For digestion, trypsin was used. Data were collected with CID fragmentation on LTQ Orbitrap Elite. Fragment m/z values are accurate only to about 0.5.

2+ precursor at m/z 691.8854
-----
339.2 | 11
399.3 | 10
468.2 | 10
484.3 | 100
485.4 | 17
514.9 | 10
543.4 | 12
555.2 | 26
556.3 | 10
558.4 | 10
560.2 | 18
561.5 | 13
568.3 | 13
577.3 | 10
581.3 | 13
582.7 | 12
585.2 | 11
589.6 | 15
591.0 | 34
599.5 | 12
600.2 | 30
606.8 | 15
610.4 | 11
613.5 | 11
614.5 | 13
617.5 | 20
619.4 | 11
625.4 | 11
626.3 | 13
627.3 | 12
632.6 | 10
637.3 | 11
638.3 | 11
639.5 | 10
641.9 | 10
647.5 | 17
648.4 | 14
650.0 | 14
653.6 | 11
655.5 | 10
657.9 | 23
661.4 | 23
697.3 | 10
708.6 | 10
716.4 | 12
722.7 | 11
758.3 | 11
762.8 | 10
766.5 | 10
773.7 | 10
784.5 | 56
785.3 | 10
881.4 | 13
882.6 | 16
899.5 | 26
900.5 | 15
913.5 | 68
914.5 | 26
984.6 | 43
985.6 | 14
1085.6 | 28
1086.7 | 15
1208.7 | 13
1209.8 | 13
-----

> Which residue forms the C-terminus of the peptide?
The residue is arginine (R).

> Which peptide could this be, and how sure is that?
1. IALTAEDNAPLVR, 0.99

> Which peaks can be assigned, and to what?
399.3 b4, 484.3 y4, 485.4 y4 isotope, 543.4 y10^2+, 581.3 b6-18, 591.0 y11-18^2+, 600.2 y11^2+, 784.5 y7, 785.3 y7 isotope, 881.4 b9-18, 899.5 b9, 900.5 b9 isotope, 913.5 y8, 914.5 y8 isotope, 984.6 y9, 985.6 y9 isotope, 1085.6 y10, 1086.7 y10 isotope, 1208.7 b12

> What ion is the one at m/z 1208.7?
m/z 1208.7 represents b12, namely the first 12 residues (IALTAEDNAPLV), charge 1+.

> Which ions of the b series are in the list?
b4, b9 and b12.